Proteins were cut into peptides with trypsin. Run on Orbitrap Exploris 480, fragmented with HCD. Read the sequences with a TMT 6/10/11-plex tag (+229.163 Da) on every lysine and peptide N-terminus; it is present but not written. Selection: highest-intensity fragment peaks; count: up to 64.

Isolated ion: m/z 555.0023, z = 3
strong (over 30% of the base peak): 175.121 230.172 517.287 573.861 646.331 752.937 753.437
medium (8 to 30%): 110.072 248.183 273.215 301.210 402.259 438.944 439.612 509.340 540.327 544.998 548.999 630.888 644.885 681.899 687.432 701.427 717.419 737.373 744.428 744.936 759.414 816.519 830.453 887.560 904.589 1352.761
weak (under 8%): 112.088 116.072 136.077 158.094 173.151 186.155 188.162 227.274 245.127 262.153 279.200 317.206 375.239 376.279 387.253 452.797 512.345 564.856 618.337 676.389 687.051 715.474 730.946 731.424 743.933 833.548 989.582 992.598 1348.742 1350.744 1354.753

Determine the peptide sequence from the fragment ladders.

Precursor record: m/z 555.0023 | charge 3+ | neutral mass 1661.985 Da.

We read the y series from the C-terminus, starting from water plus a proton (19.018):
y1 175.121: +156.103 = R
y2 262.153: +87.032 = S
y3 375.239: +113.086 = L/I
y5 833.548: +458.309 = tentatively K(+229.16) + T, order unknown
y6 904.589: +71.041 = A
Delta mass, final y ion to intact peptide (MH+): 758.40 = a gap that this step does not resolve

From the N-terminus, the b series, with one proton (1.007) as its origin:
b1 301.210: +300.203 = A with the terminal +229.16
b2 402.259: +101.049 = T
b3 517.287: +115.028 = D
b4 646.331: +129.044 = E
b5 759.414: +113.083 = L/I
b6 830.453: +71.039 = A

Reading, N- to C-terminus: ATDELA(458.309 Da)LSR (unresolved stretches are given as masses). L is written for L/I.

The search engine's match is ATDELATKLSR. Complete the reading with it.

458.309 Da is TK(+229.16), whose residues add up to 458.306.
Total: 1661.972 Da calculated, 1661.985 Da from the precursor.

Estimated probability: 0.99
Peaks accounted for: 112.09 (R-NH3 immonium), 158.09 (y1-NH3), 175.12 (y1), 230.17 (cleaved tag), 245.13 (y2-NH3), 262.15 (y2), 273.22 (a1), 301.21 (b1), 375.24 (y3), 402.26 (b2), 452.80 (y6(2+)), 509.34 (y7(2+)), 517.29 (b3), 549.00 (precursor-H2O(3+)), 564.86 (y8-H2O(2+)), 573.86 (y8(2+)), 618.34 (a4), 644.89 (b8(2+)), 646.33 (b4), 681.90 (y10(2+)), 701.43 (b9(2+)), 715.47 (y4-NH3), 731.42 (a5), 759.41 (b5), 816.52 (y5-NH3), 830.45 (b6), 833.55 (y5), 887.56 (y6-NH3), 904.59 (y6)